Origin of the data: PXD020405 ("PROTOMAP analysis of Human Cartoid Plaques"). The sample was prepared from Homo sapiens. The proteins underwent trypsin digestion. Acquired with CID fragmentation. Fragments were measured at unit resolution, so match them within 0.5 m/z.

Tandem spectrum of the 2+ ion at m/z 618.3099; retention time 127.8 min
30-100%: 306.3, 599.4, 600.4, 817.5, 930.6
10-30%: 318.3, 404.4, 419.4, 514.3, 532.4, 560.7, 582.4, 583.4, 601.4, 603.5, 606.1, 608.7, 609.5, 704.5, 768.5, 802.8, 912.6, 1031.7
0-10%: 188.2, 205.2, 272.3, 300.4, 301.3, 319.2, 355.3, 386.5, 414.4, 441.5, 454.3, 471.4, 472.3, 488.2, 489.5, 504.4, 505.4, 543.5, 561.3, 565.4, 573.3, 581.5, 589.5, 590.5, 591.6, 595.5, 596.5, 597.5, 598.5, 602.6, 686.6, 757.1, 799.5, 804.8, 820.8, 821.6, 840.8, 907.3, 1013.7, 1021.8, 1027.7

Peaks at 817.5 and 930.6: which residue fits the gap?
gap=113.1; residue=leucine or isoleucine (L/I); residue mass=113.1

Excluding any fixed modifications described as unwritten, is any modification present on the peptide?
Negative.

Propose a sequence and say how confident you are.
DVTDTTALITW
Conf.: 0.99
Competing matches: none close

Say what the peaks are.
205.2 y1, 306.3 y2, 419.4 y3, 603.5 y5, 704.5 y6, 1021.8 y9, 817.5 b8, 930.6 b9, 1031.7 b10, 188.2 y1-17, 514.3 b5-18, 799.5 b8-18, 912.6 b9-18, 1013.7 b10-18, 532.4 b5 or y4, 609.5 prec-18^2

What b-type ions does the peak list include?
b8, b9 and b10.

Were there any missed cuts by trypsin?
Zero missed sites.

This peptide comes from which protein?
Tenascin (TNC, P24821), residues 813 to 823.

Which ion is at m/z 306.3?
The peak at m/z 306.3 is y2: the last 2 residues (TW), charge 1+.